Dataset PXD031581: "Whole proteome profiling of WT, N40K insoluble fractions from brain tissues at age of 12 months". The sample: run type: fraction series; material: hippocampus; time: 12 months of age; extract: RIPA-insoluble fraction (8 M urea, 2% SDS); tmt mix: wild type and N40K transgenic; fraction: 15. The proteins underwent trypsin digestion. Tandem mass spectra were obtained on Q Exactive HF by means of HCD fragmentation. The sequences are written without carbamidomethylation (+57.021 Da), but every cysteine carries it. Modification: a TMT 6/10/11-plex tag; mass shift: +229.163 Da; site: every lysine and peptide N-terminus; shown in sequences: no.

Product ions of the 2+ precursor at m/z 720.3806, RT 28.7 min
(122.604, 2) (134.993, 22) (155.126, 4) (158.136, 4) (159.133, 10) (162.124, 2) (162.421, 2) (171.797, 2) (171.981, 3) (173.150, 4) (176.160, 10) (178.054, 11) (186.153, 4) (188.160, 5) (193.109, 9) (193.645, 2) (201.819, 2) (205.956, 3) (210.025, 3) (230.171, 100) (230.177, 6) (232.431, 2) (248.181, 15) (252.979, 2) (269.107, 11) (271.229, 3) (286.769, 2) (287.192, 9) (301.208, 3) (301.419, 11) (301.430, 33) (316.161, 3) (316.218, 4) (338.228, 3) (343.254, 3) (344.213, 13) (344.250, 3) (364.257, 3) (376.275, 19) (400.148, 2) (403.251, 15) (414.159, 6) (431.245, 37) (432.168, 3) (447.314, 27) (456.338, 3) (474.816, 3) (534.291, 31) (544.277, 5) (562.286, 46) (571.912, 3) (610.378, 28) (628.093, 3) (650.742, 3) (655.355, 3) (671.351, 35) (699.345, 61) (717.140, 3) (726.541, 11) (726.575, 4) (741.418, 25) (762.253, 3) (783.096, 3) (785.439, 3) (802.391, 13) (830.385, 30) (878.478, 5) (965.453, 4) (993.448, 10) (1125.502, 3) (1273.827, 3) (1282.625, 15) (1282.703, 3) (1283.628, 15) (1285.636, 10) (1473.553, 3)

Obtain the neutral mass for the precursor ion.
The neutral mass is 1438.747 Da, from (m/z − 1.00728) × 2.

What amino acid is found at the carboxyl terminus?
Lysine (K)

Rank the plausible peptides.
GGSMHMYAK - 99%

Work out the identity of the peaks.
376.275  y1
447.314  y2
610.378  y3
741.418  y4
878.478  y5
287.192  b1
344.213  b2
431.245  b3
562.286  b4
699.345  b5
830.385  b6
993.448  b7
544.277  b4-18
316.218  a2
403.251  a3
534.291  a4
671.351  a5
802.391  a6
965.453  a7
269.107  int. MH
400.148  int. MHM
432.168  int. HMY
230.171  intact tag

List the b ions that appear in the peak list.
b1, b2, b3, b4, b5, b6 and b7.

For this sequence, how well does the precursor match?
0.0 ppm, based on a calculated m/z of 720.3806.

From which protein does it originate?
Pyruvate dehydrogenase E1 component subunit alpha, somatic form, mitochondrial (Pdha1, P35486), residues 150 to 158.

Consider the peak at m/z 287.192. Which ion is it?
What appears at m/z 287.192 is b1, namely the first residue (G), charge 1+.